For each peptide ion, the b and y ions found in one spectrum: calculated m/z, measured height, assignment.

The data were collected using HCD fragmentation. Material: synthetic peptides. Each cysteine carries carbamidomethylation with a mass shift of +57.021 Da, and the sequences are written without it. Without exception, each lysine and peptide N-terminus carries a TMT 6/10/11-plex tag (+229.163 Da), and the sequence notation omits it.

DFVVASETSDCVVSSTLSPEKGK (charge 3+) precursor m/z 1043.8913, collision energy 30
[345.197, 32] b1
[376.276, 46] y1
[395.781, 26] y3++
[433.297, 16] y2
[492.266, 22] b2
[508.829, 37] y5++
[552.345, 38] y6++
[591.334, 49] b3
[659.411, 18] y8++
[690.402, 79] b4
[746.443, 47] y10++
[761.440, 62] b5
[790.555, 15] y3
[795.977, 23] y11++
[845.511, 16] y12++
[848.472, 28] b6
[925.526, 38] y13++
[977.514, 30] b7
[1016.650, 94] y5
[1026.556, 34] y15++
[1077.080, 24] y16++
[1078.562, 39] b8
[1103.682, 100] y6
[1185.117, 27] y18++
[1220.636, 37] y19++
[1270.170, 44] y20++
[1280.621, 37] b10
[1317.814, 20] y8
[1491.878, 29] y10
[1590.947, 23] y11

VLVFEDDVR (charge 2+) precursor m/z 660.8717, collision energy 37
[175.119, 19] y1
[274.187, 100] y2
[329.239, 22] b1
[389.214, 10] y3
[442.323, 22] b2
[504.241, 3] y4
[541.391, 21] b3
[688.460, 7] b4
[780.352, 3] y6
[817.502, 4] b5
[879.421, 4] y7
[932.529, 6] b6
[992.505, 9] y8
[1047.556, 21] b7

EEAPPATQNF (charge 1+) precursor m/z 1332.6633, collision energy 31
[280.129, 1] y2
[359.213, 10] b1
[488.255, 38] b2
[509.235, 1] y4
[559.292, 59] b3
[656.345, 24] b4
[677.325, 9] y6
[753.398, 2] b5
[774.378, 100] y7
[824.435, 17] b6
[845.415, 4] y8
[925.483, 12] b7
[1053.541, 8] b8
[1167.584, 8] b9

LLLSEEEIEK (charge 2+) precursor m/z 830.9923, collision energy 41
[343.254, 100] b1
[376.276, 40] y1
[456.338, 68] b2
[505.318, 24] y2
[569.422, 25] b3
[618.402, 13] y3
[656.454, 12] b4
[747.445, 7] y4
[785.497, 10] b5
[876.488, 5] y5
[914.540, 11] b6
[1005.530, 3] y6
[1043.582, 11] b7
[1092.562, 7] y7
[1156.666, 2] b8
[1205.646, 3] y8
[1285.709, 2] b9
[1318.730, 2] y9

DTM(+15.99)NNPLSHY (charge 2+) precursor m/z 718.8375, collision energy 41
[182.081, 4] y1
[319.140, 81] y2
[345.197, 38] b1
[406.172, 27] y3
[446.245, 46] b2
[519.256, 4] y4
[593.280, 38] b3
[616.309, 17] y5
[707.323, 33] b4
[821.366, 100] b5
[918.419, 6] b6
[1031.503, 6] b7
[1118.535, 2] b8

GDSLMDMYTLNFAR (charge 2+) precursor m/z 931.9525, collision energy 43
[175.119, 55] y1
[246.156, 8] y2
[287.192, 12] b1
[393.224, 12] y3
[402.219, 65] b2
[489.251, 37] b3
[507.267, 8] y4
[602.335, 39] b4
[620.352, 9] y5
[721.399, 5] y6
[733.375, 12] b5
[848.402, 100] b6
[884.462, 5] y7
[979.443, 25] b7
[1015.503, 32] y8
[1130.530, 4] y9
[1142.506, 8] b8
[1243.554, 3] b9
[1261.570, 3] y10
[1374.654, 1] y11
[1461.687, 4] y12

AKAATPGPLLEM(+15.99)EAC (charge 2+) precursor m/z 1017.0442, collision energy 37
[179.048, 51] y1
[250.086, 27] y2
[301.207, 10] b1
[379.128, 4] y3
[526.164, 6] y4
[528.334, 79] b7++
[576.861, 14] b8++
[633.403, 100] b9++
[658.465, 34] b2
[689.945, 41] b10++
[729.502, 36] b3
[754.466, 40] b11++
[800.539, 63] b4
[827.984, 2] b12++
[892.505, 4] b13++
[901.587, 100] b5
[998.640, 2] b6
[1055.661, 22] b7
[1132.501, 3] y10
[1265.798, 11] b9
[1378.882, 6] b10

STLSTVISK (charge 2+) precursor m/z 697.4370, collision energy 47
[317.202, 98] b1
[376.276, 50] y1
[418.250, 100] b2
[463.308, 67] y2
[531.334, 49] b3
[576.392, 31] y3
[618.366, 54] b4
[675.460, 5] y4
[719.414, 51] b5
[776.508, 6] y5
[818.482, 17] b6
[863.540, 8] y6
[931.566, 6] b7
[976.624, 2] y7
[1018.598, 1] b8

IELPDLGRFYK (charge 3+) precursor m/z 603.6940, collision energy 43
[343.254, 32] b1
[376.276, 33] y1
[421.758, 2] y4++
[450.269, 4] y5++
[472.297, 62] b2
[506.811, 100] y6++
[539.339, 21] y2
[562.337, 5] b8++
[564.324, 2] y7++
[585.381, 32] b3
[612.851, 7] y8++
[669.393, 7] y9++
[682.434, 1] b4
[686.407, 17] y3
[733.914, 5] y10++
[797.461, 34] b5
[910.545, 2] b6
[967.566, 1] b7
[1012.614, 3] y6
[1224.694, 3] y8

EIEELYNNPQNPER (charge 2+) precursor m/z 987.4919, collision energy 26
[175.119, 67] y1
[304.162, 2] y2
[359.213, 98] b1
[401.214, 76] y3
[472.297, 61] b2
[515.257, 27] y4
[566.263, 2] y9++
[601.339, 75] b3
[643.316, 6] y5
[730.382, 89] b4
[740.369, 100] y6
[843.466, 87] b5
[854.411, 38] y7
[968.454, 52] y8
[1006.529, 57] b6
[1120.572, 45] b7
[1131.518, 74] y9
[1234.615, 95] b8
[1244.602, 56] y10
[1331.668, 3] b9
[1373.644, 51] y11
[1459.727, 21] b10
[1502.687, 49] y12
[1573.770, 37] b11
[1615.771, 44] y13
[1799.865, 17] b13

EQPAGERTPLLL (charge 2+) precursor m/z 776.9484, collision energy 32
[132.102, 2] y1
[245.186, 14] y2
[359.213, 84] b1
[455.323, 12] y4
[487.271, 100] b2
[499.267, 35] b7++
[549.791, 29] b8++
[556.370, 3] y5
[584.324, 6] b3
[598.317, 3] b9++
[654.859, 51] b10++
[655.361, 46] b4
[711.401, 81] b11++
[712.383, 16] b5
[712.472, 10] y6
[841.425, 20] b6
[898.536, 9] y8
[969.573, 6] y9
[997.526, 4] b7
[1066.625, 77] y10
[1098.574, 3] b8
[1194.684, 26] y11
[1308.711, 3] b10

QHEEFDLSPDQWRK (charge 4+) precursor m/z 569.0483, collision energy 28
[120.081, 7] imm F
[248.147, 18] b2++
[312.669, 51] b3++
[353.536, 5] y6+++
[358.229, 9] b1
[376.276, 4] y1
[377.190, 100] b4++
[382.547, 2] y7+++
[423.761, 31] y4++
[450.724, 19] b5++
[481.274, 3] y5++
[495.288, 34] b2
[508.238, 84] b6++
[529.801, 58] y6++
[573.317, 78] y7++
[608.296, 9] b8++
[624.330, 7] b3
[629.859, 62] y8++
[639.322, 2] y13+++
[687.372, 60] y9++
[714.336, 3] b10++
[753.373, 7] b4
[760.907, 52] y10++
[825.428, 23] y11++
[889.949, 4] y12++
[1015.468, 2] b6

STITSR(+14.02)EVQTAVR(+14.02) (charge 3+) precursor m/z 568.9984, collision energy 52
[189.135, 100] y1
[288.203, 7] y2
[317.202, 29] b1
[359.240, 11] y3
[418.250, 67] b2
[445.269, 2] b6++
[460.288, 13] y4
[509.790, 13] b7++
[531.334, 27] b3
[559.324, 8] b8++
[588.346, 19] y5
[623.354, 8] b9++
[632.382, 19] b4
[687.415, 16] y6
[719.414, 7] b5
[816.457, 13] y7

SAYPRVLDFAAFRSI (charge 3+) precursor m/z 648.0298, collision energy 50
[132.102, 10] y1
[219.134, 8] y2
[317.202, 36] b1
[375.235, 6] y3
[388.239, 99] b2
[402.732, 23] b5++
[452.266, 3] b6++
[508.808, 3] b7++
[522.303, 7] y4
[551.303, 100] b3
[566.322, 78] b8++
[593.341, 10] y5
[639.856, 20] b9++
[664.378, 9] y6
[675.374, 8] b10++
[710.893, 2] b11++
[804.457, 2] b5
[811.446, 24] y7
[903.525, 5] b6
[926.473, 11] y8
[1039.557, 4] y9
[1131.636, 2] b8
[1138.625, 4] y10